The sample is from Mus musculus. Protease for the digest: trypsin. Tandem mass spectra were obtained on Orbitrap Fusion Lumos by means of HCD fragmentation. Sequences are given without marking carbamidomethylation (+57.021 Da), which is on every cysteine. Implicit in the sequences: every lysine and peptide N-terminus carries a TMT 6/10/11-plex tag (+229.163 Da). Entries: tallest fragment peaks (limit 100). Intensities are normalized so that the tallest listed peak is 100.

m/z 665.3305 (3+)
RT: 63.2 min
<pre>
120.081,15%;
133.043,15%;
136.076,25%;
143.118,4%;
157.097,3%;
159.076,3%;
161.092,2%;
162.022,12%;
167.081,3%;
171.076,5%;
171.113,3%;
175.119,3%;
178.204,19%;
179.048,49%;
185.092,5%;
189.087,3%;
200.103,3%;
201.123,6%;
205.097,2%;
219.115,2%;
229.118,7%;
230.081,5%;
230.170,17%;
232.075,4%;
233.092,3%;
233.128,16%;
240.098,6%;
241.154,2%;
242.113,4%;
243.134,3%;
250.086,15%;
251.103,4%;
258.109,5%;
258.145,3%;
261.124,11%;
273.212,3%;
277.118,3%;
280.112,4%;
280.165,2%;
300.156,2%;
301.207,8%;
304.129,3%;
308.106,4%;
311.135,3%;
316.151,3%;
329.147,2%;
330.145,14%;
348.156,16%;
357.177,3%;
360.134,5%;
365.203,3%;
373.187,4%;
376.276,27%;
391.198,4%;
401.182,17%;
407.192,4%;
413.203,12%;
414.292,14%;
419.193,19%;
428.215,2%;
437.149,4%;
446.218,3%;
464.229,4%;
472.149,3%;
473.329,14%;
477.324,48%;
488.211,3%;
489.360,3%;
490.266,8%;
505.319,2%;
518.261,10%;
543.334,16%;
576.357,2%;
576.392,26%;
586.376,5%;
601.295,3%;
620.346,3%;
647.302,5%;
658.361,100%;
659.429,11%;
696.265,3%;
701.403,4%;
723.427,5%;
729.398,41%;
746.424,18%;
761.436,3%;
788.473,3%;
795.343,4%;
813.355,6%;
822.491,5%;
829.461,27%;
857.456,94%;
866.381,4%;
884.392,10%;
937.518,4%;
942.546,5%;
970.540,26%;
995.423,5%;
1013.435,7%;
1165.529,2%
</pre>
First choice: ALEDAQIPYSAVEQAC (firm, 99%)
Formula: C83[13C]4H137N20[15N]O30S
Cleavages seen: 9 of 15
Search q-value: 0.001
Protein: Sterol carrier protein 2 (Scp2, P32020)
Order taken from the database: P8-Q14
Labelled peaks: imm C(cam) (133.043), imm Y (136.076), y1 (179.048), intact tag (230.170), y2-18 (232.075), y2 (250.086), internal-SAV (258.145), a1 (273.212), internal-AVE (300.156), b1 (301.207), internal-EQA-18 (311.135), internal-EQA (329.147), internal-PYS-18 (330.145), internal-PYS (348.156), internal-VEQ (357.177), y3-18 (360.134), b2 (414.292), internal-PYSA (419.193), internal-DAQI (428.215), internal-PYSAV (518.261), b3 (543.334), internal-PYSAVE (647.302), b4 (658.361), a5 (701.403), b5 (729.398), a6 (829.461), b6 (857.456), a7 (942.546), b7 (970.540)